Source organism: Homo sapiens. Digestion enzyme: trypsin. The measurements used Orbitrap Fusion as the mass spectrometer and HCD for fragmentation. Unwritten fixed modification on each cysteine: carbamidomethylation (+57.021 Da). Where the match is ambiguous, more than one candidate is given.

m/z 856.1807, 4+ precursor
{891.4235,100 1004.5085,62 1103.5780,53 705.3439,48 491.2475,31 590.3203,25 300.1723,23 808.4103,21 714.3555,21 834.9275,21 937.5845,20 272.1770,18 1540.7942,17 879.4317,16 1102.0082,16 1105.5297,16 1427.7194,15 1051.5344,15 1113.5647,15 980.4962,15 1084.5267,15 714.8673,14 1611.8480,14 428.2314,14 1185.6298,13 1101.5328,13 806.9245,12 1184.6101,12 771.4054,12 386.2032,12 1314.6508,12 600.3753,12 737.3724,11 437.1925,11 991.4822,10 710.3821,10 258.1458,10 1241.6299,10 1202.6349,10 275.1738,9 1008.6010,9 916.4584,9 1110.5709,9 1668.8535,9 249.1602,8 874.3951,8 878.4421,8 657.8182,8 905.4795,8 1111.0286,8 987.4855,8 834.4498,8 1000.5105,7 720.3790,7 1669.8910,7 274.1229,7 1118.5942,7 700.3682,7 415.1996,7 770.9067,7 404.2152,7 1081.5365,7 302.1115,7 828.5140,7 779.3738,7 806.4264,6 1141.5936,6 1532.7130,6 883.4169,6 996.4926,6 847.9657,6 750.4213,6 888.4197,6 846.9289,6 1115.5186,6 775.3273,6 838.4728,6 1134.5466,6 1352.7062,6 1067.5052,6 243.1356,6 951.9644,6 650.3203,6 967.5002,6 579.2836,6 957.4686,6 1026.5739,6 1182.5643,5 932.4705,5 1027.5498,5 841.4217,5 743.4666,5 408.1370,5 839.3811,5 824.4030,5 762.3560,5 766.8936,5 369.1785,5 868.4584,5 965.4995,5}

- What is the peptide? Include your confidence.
  LWQADCSSRPLLLAGYEDGSVVLWDVSEQK
Probability: 99%

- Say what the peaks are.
  m/z 258.1458: y2-NH3
m/z 272.1770: a2
m/z 275.1738: y2
m/z 300.1723: b2
m/z 386.2032: y3-H2O
m/z 404.2152: y3
m/z 415.1996: internal-LWD
m/z 428.2314: b3
m/z 491.2475: y4
m/z 590.3203: y5
m/z 657.8182: b11 2+
m/z 705.3439: y6
m/z 714.3555: b12 2+
m/z 770.9067: b13 2+
m/z 771.4054: b13 2+ isotope
m/z 806.4264: b14 2+
m/z 806.9245: b14 2+ isotope
m/z 834.9275: b15 2+
m/z 874.3951: y7-NH3
m/z 891.4235: y7
m/z 916.4584: b16 2+
m/z 987.4855: y8-NH3
m/z 1004.5085: y8
m/z 1101.5328: b20-H2O 2+
m/z 1102.0082: b20-NH3 2+
m/z 1103.5780: y9
m/z 1184.6101: y10-H2O
m/z 1185.6298: y10-NH3
m/z 1202.6349: y10
m/z 1314.6508: b11
m/z 1427.7194: b12
m/z 1540.7942: b13
m/z 1611.8480: b14
m/z 1668.8535: b15